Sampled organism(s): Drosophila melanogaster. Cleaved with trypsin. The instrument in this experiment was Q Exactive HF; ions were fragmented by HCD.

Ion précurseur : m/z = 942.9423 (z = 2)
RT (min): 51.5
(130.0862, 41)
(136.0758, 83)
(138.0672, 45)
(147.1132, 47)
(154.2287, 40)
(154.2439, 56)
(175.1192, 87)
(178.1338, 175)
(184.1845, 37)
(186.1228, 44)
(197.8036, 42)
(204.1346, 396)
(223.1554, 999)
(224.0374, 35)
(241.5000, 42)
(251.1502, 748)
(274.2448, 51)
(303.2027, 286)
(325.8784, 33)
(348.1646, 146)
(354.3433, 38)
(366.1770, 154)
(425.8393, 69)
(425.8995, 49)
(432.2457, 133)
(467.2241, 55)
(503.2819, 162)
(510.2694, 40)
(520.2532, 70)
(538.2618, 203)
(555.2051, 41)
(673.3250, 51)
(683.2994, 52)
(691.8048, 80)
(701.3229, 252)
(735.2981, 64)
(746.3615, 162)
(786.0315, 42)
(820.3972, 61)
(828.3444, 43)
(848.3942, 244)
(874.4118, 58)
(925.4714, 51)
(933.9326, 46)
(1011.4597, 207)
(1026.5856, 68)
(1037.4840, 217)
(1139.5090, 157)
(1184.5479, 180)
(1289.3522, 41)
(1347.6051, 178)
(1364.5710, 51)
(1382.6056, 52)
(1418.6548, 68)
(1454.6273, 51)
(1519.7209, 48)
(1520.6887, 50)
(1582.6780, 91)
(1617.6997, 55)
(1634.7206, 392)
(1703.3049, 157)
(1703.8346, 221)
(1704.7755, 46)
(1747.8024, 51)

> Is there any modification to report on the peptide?
No.

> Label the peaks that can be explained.
y1 +K at 147.1132, y2 +G at 204.1346, y3 +V at 303.2027, y4 +E at 432.2457, y5 +A at 503.2819, y7 +NE at 746.3615, y8 +Q at 874.4118, y9 +Y at 1037.4840, y10 +F at 1184.5479, y11 +Y at 1347.6051, y12 +A at 1418.6548, y13 +T at 1519.7209, y14 +D at 1634.7206, y15 +I at 1747.8024, b2 +HI at 251.1502, b3 +D at 366.1770, b4 +T at 467.2241, b5 +A at 538.2618, b6 +Y at 701.3229, b7 +F at 848.3942, b8 +Y at 1011.4597, b9 +Q at 1139.5090, b11 +NE at 1382.6056, b11(2+) at 691.8048, b13 +AE at 1582.6780, y1-NH3 at 130.0862, y2-H2O at 186.1228, y14-NH3 at 1617.6997, b3-H2O at 348.1646, b5-H2O at 520.2532, b11-H2O at 1364.5710, b11-NH3(2+) at 683.2994, a2 at 223.1554, a5 at 510.2694, a6 at 673.3250, a7 at 820.3972, parent-H2O(2+) at 933.9326, imm Y at 136.0758

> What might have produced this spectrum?
HIDTAYFYQNEAEVGK (prob. 0.99)

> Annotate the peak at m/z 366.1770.
m/z 366.1770 is labelled b3, which refers to the first 3 residues (HID), charge 1+.

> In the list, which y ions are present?
y1, y2, y3, y4, y5, y7, y8, y9, y10, y11, y12, y13, y14 and y15.

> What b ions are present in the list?
b2, b3, b4, b5, b6, b7, b8, b9, b11 and b13.

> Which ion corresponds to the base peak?
m/z 223.1554 is assigned as a2, that is, the first 2 residues (HI), charge 1+, minus CO.